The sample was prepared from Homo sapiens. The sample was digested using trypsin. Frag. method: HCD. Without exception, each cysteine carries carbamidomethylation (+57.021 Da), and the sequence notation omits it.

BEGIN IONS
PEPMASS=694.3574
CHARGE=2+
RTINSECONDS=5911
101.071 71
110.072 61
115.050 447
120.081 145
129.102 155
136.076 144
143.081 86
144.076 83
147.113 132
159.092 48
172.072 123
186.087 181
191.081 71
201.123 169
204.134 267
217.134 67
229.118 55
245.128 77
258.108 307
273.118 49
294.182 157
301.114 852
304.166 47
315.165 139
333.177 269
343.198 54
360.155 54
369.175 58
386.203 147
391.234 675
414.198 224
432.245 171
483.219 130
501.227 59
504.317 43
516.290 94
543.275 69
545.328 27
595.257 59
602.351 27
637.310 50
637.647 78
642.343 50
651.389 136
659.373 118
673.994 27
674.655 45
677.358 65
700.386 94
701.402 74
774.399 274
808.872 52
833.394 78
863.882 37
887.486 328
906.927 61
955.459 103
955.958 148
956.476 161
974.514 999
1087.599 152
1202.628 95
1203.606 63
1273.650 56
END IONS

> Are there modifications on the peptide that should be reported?
Yes (carbamylation on the N-terminus).

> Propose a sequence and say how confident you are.
(+43.01)-AADISLDNLVEGK
How sure: 99%
Alternatives: none

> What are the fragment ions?
974.514: y9; 301.114: b3; 115.050: b1; 887.486: y8; 774.399: y7; 333.177: y3; 204.134: y2; 414.198: b4; 186.087: b2; 432.245: y4; 201.123: IS internal; 956.476: b9; 129.102: y1-H2O; 1087.599: y10; 386.203: a4; 315.165: y3-H2O; 147.113: y1; 483.219: b5-H2O; 659.373: y6; 1202.628: y11; 501.227: b5; 229.118: DI internal; 642.343: y6-NH3; 273.118: a3; 545.328: y5

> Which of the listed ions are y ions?
y1, y2, y3, y4, y5, y6, y7, y8, y9, y10 and y11.

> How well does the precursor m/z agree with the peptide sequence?
The calculated value is m/z 694.3568, and the resulting error is +0.8 ppm.